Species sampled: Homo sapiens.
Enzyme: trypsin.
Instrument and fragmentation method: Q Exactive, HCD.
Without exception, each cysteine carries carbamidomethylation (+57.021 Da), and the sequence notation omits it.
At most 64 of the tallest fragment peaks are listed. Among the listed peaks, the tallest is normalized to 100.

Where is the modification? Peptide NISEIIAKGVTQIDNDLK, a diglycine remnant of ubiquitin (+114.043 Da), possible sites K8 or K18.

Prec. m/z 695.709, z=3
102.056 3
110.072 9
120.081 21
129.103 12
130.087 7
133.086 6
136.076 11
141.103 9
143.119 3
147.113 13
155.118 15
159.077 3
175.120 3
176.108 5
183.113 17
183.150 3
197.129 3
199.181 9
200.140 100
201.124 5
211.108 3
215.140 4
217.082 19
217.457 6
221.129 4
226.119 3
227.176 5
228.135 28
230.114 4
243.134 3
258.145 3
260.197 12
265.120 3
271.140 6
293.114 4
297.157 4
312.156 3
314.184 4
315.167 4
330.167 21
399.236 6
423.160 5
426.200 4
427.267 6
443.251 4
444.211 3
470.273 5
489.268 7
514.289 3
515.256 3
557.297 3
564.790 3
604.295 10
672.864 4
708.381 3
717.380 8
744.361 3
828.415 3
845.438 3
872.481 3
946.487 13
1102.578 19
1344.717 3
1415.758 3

Supporting ion data: y1 at 147.113, y8 at 946.487 and y10 at 1102.578. Fit: K8, not K18. So it is K8: NISEIIAK[+114.0429]GVTQIDNDLK.

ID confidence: 0.99
Labelled peaks:
102.056 → E immonium
129.103 → y1-H2O
130.087 → y1-NH3
147.113 → y1
183.113 → int(IS-H2O)
199.181 → int(II-CO)
200.140 → a2
201.124 → int(IS)
211.108 → b2-NH3
215.140 → int(EI-CO)
217.082 → int(SE)
227.176 → int(II)
228.135 → b2
230.114 → int(TQ)
243.134 → int(EI)
258.145 → int(GVT)
260.197 → y2
297.157 → b3-H2O
312.156 → int(ISE-H2O)
314.184 → int(AK[+114.0429])
315.167 → b3
330.167 → int(ISE)
399.236 → int(K[+114.0429]GV)
426.200 → b4-H2O
427.267 → int(IAK[+114.0429])
443.251 → int(ISEI)
444.211 → b4
470.273 → int(AK[+114.0429]GV)
489.268 → y4
557.297 → b5
604.295 → y5
672.864 → y11^2
708.381 → y12^2
717.380 → y6
828.415 → y7-NH3
845.438 → y7
946.487 → y8
1102.578 → y10
1344.717 → y11
1415.758 → y12